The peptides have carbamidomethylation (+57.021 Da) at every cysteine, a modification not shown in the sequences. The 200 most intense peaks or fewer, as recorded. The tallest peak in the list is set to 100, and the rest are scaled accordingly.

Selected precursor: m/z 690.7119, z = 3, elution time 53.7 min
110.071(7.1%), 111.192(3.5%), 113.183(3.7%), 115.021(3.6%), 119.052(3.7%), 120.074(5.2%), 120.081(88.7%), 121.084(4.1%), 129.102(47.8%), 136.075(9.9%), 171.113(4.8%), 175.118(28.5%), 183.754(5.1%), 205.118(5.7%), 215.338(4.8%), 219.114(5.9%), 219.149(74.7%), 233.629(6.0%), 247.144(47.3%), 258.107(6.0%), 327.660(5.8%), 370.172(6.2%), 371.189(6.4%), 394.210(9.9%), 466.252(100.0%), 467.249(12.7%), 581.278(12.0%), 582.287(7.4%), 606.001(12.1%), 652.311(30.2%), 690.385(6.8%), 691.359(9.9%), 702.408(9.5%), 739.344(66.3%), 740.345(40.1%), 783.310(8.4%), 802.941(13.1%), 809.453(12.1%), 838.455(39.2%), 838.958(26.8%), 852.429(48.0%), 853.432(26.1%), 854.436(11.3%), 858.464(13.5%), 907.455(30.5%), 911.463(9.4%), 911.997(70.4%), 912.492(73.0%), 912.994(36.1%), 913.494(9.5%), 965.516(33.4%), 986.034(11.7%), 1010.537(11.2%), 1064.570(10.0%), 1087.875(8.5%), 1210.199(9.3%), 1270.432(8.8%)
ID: [Acetyl]-YKMKEKRVLLSADGPHR, confident, 99%
Modified residues: acetylation on the N-terminus; Elemental formula: C91H152N28O25S; Monoisotopic mass: 2069.1204 Da; Backbone bonds with an ion: 9 of 16; Organism: Homo sapiens; Observed mass: 2069.114 Da; Order not fixed by the main ion series: Y1-R7, P15-H16
Peak identities: imm H (110.071); imm Y (136.075); y1 (175.118); y3(2+) (205.118); y4(2+) (233.629); y7(2+) (370.172); y4 (466.252); y5 (581.278); y6 (652.311); y7 (739.344); y7 M+1 (740.345); b13(2+) (802.941); y8 (852.429); y8 M+1 (853.432); y8 M+2 (854.436); y9 (965.516); y10 (1064.570)

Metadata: The biological source of the sample is Homo sapiens. The method of fragmentation was HCD.